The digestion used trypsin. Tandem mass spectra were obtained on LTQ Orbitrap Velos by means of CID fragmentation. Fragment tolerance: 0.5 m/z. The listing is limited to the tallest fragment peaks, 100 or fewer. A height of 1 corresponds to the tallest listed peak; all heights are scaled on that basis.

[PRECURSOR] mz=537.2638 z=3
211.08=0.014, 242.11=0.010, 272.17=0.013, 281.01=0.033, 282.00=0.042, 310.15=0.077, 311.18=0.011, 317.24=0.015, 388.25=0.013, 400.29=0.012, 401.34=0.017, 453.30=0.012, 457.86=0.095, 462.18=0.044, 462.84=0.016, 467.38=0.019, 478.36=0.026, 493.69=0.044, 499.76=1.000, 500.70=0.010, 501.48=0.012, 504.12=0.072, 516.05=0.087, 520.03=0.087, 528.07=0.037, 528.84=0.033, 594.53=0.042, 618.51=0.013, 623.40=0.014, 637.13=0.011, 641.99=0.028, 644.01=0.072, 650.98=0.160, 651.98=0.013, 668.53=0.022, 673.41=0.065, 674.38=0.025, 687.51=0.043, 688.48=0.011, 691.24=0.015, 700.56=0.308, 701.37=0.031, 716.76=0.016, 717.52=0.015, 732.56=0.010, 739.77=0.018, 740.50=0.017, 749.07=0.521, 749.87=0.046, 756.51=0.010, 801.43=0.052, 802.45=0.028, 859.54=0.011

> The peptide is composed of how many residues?
14 residues in total.

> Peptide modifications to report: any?
Yes, list oxidation on M5.

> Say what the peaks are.
499.76 = y13(3+); 749.07 = y13(2+); 700.56 = y12(2+); 650.98 = b12(2+); 520.03 = y9(2+); 310.15 = y2; 644.01 = y11(2+); 462.18 = y8(2+); 687.51 = b6; 641.99 = b12-H2O(2+); 688.48 = b6 13C

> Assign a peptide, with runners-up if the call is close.
IPLTM(+15.99)DGDKSPEYK
Conf.: near certain, 99%
Could also be: none close

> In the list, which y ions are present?
y2, y8, y9, y11, y12 and y13.

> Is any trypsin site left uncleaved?
1: after K9.

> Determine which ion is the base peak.
The ion observed at m/z 499.76 is y13(3+). It represents the last 13 residues (PLTMDGDKSPEYK), charge 3+.